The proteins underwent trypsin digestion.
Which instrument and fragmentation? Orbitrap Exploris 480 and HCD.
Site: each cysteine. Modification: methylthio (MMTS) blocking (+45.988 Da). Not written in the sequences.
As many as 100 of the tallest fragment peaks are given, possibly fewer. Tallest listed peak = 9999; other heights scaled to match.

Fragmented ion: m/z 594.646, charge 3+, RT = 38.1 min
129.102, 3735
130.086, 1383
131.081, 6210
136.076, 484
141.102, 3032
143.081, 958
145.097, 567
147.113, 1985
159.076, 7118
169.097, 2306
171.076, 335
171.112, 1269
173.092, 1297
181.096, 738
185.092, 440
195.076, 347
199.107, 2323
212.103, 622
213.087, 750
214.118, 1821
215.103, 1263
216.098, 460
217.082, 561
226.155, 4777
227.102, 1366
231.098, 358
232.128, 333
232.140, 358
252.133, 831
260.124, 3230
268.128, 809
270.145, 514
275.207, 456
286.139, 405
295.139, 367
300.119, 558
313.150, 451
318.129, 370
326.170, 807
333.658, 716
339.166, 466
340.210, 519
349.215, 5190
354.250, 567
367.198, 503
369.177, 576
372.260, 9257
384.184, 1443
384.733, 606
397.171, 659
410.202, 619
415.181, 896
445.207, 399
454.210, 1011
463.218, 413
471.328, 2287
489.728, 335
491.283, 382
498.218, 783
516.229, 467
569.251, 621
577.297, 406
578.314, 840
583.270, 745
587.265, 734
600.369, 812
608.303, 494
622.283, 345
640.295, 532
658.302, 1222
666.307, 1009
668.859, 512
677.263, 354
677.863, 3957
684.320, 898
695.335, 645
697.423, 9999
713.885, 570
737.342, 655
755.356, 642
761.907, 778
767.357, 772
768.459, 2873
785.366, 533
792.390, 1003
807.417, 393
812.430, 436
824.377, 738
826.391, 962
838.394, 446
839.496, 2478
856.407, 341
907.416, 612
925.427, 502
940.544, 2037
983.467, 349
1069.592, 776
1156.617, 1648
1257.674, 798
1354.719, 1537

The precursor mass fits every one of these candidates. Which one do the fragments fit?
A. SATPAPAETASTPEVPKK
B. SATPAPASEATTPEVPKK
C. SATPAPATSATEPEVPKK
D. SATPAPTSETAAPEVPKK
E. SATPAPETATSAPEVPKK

D: SATPAPTSETAAPEVPKK.

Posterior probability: 99%
Assignments:
- 129.102: y1-H2O
- 130.086: y1-NH3
- 131.081: a2
- 141.102: internal PA-CO
- 143.081: internal AA
- 145.097: internal AT-CO
- 147.113: y1
- 159.076: b2
- 169.097: internal PA
- 171.112: internal TP-CO
- 173.092: internal AT
- 181.096: internal TP-H2O
- 199.107: internal TP
- 213.087: internal ET-H2O
- 217.082: internal SE
- 226.155: internal PK
- 227.102: internal PE
- 231.098: internal ET
- 232.128: a3
- 252.133: internal ATP-H2O
- 260.124: b3
- 268.128: internal PTS-H2O
- 270.145: internal ATP
- 275.207: y2
- 286.139: internal PTS
- 300.119: internal TSE-H2O
- 318.129: internal TSE
- 326.170: internal PEV
- 339.166: b4-H2O
- 340.210: y6-H2O²⁺
- 349.215: y6²⁺
- 354.250: y3-H2O
- 367.198: internal TPAP
- 369.177: internal AAPE
- 372.260: y3
- 384.733: y7²⁺
- 410.202: b5-H2O
- 415.181: internal PTSE
- 471.328: y4
- 516.229: internal PTSET
- 583.270: internal PAPTSE
- 587.265: internal PTSETA
- 600.369: y5
- 608.303: b7-H2O
- 668.859: y13-H2O²⁺
- 677.863: y13²⁺
- 695.335: b8-H2O
- 697.423: y6
- 761.907: y15²⁺
- 768.459: y7
- 812.430: y16²⁺
- 824.377: b9-H2O
- 839.496: y8
- 925.427: b10-H2O
- 940.544: y9
- 1069.592: y10
- 1156.617: y11
- 1257.674: y12
- 1354.719: y13